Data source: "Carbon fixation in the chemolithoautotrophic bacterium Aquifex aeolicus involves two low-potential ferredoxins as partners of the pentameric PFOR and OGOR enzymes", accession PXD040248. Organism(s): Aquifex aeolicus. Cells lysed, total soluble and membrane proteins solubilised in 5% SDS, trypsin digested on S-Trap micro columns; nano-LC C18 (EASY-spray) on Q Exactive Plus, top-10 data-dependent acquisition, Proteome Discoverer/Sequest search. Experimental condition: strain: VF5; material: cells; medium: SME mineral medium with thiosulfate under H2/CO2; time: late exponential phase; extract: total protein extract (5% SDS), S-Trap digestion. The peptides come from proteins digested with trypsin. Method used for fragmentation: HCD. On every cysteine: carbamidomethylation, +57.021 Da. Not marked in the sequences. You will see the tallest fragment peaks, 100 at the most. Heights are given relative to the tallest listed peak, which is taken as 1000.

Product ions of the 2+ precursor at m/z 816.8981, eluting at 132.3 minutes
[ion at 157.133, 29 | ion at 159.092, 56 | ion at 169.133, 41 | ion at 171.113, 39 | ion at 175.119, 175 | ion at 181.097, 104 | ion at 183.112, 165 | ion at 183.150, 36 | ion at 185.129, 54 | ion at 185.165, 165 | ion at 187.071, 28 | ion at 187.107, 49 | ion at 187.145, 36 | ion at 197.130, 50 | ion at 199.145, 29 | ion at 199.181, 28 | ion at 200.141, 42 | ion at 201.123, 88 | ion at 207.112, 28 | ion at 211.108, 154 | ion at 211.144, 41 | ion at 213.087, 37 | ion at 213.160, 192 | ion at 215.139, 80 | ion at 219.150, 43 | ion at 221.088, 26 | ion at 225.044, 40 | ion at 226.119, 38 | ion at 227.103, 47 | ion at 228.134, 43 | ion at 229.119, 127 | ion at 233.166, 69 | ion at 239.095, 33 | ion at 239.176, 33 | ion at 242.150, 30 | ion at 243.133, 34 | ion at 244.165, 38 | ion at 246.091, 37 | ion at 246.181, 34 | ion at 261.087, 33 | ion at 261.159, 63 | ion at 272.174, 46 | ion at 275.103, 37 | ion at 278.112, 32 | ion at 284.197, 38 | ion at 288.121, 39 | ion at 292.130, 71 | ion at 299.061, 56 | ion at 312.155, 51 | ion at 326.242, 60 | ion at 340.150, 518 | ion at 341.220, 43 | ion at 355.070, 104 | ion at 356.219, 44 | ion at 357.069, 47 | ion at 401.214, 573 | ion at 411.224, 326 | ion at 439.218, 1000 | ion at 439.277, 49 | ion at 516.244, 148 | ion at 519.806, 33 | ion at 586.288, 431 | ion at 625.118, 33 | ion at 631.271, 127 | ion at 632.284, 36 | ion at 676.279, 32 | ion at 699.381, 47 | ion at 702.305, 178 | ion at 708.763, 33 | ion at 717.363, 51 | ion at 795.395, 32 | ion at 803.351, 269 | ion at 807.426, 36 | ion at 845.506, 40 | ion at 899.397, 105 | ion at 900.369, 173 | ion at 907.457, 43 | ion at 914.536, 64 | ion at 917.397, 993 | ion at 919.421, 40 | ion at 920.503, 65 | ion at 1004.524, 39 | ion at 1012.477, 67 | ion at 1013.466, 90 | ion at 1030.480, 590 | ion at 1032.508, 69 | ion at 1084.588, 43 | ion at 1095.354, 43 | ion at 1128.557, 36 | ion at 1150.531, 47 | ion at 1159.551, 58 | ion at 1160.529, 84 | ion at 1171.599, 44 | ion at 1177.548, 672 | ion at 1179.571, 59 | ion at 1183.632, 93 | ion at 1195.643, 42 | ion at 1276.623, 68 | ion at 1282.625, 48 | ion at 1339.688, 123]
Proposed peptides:
* QVEVFINTADDPER - 0.99
Calculated monoisotopic mass: 1631.7791 Da
Error: +1.5 ppm
Intensity explained: 62%
Bonds covered: 11 of 13
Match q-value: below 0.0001
Protein match: Probable S-adenosylmethionine synthase (mat, O67275)
Taxon: Aquifex aeolicus
Measured neutral mass: 1631.782 Da
Residues the ladder does not order: Q1-V2, P12-E13
Explained peaks: {"b4-NH3": 439.218, "y8": 917.397, "y10": 1177.548, "y9": 1030.480, "y3": 401.214, "b3-NH3": 340.150, "b5-NH3": 586.288, "y7": 803.351, "y6": 702.305, "y1": 175.119, "y8-NH3": 900.369, "b2-NH3": 211.108, "y4": 516.244, "internal-VE": 229.119, "y5": 631.271, "internal-VE-CO": 201.123, "y10-NH3": 1160.529, "internal-FI-CO": 233.166, "y11": 1276.623, "y9-H2O": 1012.477, "internal-FI": 261.159, "internal-PE": 227.103, "b2": 228.134, "a2": 200.141, "internal-TAD": 288.121, "internal-DP": 213.087, "internal-AD": 187.071}